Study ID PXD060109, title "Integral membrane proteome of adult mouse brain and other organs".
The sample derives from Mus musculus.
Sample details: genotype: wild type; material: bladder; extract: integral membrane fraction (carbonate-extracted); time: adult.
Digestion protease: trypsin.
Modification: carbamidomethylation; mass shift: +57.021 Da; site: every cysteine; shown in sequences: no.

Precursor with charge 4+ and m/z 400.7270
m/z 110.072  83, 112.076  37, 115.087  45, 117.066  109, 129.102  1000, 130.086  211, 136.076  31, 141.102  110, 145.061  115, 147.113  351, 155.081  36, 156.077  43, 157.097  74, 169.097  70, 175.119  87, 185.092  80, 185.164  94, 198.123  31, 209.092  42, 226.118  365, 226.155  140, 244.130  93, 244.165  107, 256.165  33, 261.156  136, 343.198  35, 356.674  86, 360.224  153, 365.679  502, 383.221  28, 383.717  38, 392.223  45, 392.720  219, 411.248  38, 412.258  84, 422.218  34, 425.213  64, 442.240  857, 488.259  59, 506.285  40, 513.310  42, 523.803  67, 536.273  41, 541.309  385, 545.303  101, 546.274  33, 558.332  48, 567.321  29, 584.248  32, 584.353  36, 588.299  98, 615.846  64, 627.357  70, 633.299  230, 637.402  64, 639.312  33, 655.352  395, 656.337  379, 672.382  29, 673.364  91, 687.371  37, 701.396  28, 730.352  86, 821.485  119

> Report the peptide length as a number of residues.
Residue count: 16.

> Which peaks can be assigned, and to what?
ion	m/z
y1	147.113
y2	244.165
y4	412.258
y6	637.402
y8	821.485
y8^2+	411.248
y10^2+	523.803
y11^2+	567.321
y12^2+	615.846
b2	145.061
y1-H2O	129.102
y1-NH3	130.086
y2-H2O	226.155
a2	117.066

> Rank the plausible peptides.
GSPKPSPQPSPKPAPK 99%

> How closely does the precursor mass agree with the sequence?
The error is +0.5 ppm, given a calculated m/z of 400.7268.

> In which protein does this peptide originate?
Leiomodin-1 (Lmod1, Q8BVA4), residues 502 to 517.